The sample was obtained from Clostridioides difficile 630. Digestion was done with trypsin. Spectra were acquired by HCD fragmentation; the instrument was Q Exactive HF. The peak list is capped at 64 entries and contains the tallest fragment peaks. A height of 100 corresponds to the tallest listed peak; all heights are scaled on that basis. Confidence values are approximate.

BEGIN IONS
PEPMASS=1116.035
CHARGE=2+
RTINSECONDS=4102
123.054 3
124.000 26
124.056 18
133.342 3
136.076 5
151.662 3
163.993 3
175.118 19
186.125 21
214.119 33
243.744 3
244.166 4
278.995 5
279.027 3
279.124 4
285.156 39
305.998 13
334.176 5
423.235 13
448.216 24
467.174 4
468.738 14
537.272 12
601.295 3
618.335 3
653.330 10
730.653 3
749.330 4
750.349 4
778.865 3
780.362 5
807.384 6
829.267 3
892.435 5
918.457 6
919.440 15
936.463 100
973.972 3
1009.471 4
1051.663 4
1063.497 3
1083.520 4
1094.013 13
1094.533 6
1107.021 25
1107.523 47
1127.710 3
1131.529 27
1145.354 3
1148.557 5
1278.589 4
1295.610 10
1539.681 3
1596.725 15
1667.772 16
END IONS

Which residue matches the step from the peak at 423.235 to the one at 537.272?
The distance between the peaks is 114.037, which fits the residue mass of asparagine (N), 114.043.

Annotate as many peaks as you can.
136.076,imm. Y
175.118,y1
186.125,a2
214.119,b2
285.156,b3
334.176,int(VAY)
423.235,y3
448.216,b4
537.272,y4
601.295,b6-NH3
618.335,b6
750.349,y13²⁺
778.865,y14²⁺
807.384,y15²⁺
892.435,y17²⁺
918.457,b10-H2O
919.440,b10-NH3
936.463,b10
973.972,y18²⁺
1009.471,y19²⁺
1083.520,b11
1107.021,parent-H2O²⁺
1107.523,parent-NH3²⁺
1131.529,y10-NH3
1148.557,y10
1278.589,b13-NH3
1295.610,b13
1539.681,y14-NH3
1596.725,y15-NH3
1667.772,y16-NH3

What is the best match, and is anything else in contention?
NVAYVAGGGFFPN[+0.9840]GGRENTFR, probability 0.99

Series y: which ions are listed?
y1, y3, y4, y10, y13, y14, y15, y17, y18 and y19.

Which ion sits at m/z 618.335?
Identity of m/z 618.335: b6 - the first 6 residues (NVAYVA), charge 1+.

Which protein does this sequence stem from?
Aminotransferase (CD630_36640, Q181R8), residues 348 to 368.

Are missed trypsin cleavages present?
1 missed, following R16.